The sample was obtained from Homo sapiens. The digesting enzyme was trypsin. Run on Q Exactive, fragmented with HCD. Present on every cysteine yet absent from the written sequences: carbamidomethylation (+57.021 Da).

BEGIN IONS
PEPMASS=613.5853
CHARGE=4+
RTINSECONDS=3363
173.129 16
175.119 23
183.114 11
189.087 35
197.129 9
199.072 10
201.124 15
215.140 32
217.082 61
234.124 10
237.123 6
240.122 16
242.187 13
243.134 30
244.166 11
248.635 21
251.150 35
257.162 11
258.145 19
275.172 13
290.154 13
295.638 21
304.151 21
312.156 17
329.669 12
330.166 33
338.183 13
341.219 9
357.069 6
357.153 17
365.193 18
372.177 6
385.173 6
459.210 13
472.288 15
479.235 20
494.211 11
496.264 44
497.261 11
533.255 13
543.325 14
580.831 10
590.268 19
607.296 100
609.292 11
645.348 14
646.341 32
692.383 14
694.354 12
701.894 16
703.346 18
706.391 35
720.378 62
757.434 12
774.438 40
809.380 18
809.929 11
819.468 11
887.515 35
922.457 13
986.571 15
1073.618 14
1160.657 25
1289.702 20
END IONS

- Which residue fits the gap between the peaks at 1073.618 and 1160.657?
  The spacing of 87.039 matches serine (S), whose residue mass is 87.032.

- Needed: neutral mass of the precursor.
  The calculation (m/z − 1.00728) × 4 returns 2450.312 Da.

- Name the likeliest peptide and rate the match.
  {"LHNNQLISELESSVIKLEEQK": "99%"}

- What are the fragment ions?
  173.129 → int. IS-CO
183.114 → int. IS-H2O
189.087 → int. SE-CO
199.072 → int. SE-H2O
201.124 → int. IS
215.140 → int. EL-CO
217.082 → int. SE
240.122 → b4++
242.187 → int. IK
243.134 → int. EL
251.150 → b2
257.162 → y2-H2O
258.145 → y2-NH3
275.172 → y2
295.638 → b5-NH3++
304.151 → b5++
312.156 → int. ISE-H2O
330.166 → int. ISE
357.153 → int. NNQ
365.193 → b3
372.177 → int. ELE
459.210 → int. SELE
479.235 → b4
494.211 → int. HNNQ
533.255 → y4
580.831 → y10++
590.268 → b5-NH3
607.296 → b5
645.348 → y11++
646.341 → y5
692.383 → a6
701.894 → y12++
703.346 → b6-NH3
720.378 → b6
774.438 → y6
809.929 → y14++
887.515 → y7
1073.618 → y9
1160.657 → y10
1289.702 → y11

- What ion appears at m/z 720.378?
  What appears at m/z 720.378 is b6, namely the first 6 residues (LHNNQL), charge 1+.

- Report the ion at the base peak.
  m/z 607.296 is labelled b5, which refers to the first 5 residues (LHNNQ), charge 1+.

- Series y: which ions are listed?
  y2, y4, y5, y6, y7, y9, y10, y11, y12 and y14.

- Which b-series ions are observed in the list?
  b2, b3, b4, b5 and b6.